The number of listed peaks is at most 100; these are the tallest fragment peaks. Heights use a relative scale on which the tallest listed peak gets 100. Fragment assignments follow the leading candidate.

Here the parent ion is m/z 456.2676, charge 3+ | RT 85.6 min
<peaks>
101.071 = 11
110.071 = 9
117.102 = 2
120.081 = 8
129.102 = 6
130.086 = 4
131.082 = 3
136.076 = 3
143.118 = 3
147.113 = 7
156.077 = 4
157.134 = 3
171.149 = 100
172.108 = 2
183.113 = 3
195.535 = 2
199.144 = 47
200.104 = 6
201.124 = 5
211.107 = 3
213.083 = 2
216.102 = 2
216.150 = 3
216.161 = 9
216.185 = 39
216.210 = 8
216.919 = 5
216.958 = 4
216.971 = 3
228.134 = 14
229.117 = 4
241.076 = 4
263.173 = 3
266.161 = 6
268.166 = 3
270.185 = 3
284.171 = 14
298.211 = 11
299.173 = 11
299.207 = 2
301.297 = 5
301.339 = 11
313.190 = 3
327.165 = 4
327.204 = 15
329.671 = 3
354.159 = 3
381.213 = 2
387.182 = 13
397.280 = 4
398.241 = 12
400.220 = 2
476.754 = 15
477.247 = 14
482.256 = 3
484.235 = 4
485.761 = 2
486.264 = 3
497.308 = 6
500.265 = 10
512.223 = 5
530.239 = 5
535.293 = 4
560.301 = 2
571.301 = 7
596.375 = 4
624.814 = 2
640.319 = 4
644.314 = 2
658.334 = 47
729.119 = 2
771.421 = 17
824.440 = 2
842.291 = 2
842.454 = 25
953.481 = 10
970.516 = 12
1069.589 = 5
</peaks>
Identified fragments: 147.113 (y1), 284.171 (y2), 387.182 (y3), 500.265 (y4), 571.301 (y5), 658.334 (y6), 329.671 (y6++), 771.421 (y7), 842.454 (y8), 970.516 (y9), 485.761 (y9++), 1069.589 (y10), 535.293 (y10++), 199.144 (b2), 298.211 (b3), 397.280 (b4), 596.375 (b6), 129.102 (y1-H2O), 130.086 (y1-NH3), 266.161 (y2-H2O), 482.256 (y4-H2O), 640.319 (y6-H2O), 824.440 (y8-H2O), 953.481 (y9-NH3), 476.754 (y9-H2O++), 477.247 (y9-NH3++), 171.149 (a2), 172.108 (internal QA-CO), 183.113 (internal IS-H2O), 200.104 (internal QA), 201.124 (internal IS), 228.134 (internal VQ), 241.076 (internal CH), 299.173 (internal VQA), 327.204 (internal VVQ), 354.159 (internal LCH), 398.241 (internal VVQA), 400.220 (internal QAIS), 101.071 (imm(Q)), 110.071 (imm(H)), 486.264 (y9++ M+1)
Candidate: VVVVQAISALCHK (0.99)
Modifications: none | Monoisotopic mass: 1365.7802 Da | Bonds covered: 11 of 12 | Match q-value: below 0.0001 | From protein: Coatomer subunit gamma-2 (Copg2, Q9QXK3) | Species: Mus musculus | Neutral mass: 1365.781 Da | Residues the ladder does not order: none

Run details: Organism(s): Mus musculus. Experimental condition: strain: C57BL/10J; extract: SDS lysate, MED FASP LysC and trypsin digest. The sample was digested using trypsin. Instrument: Q Exactive HF (fragmentation by HCD).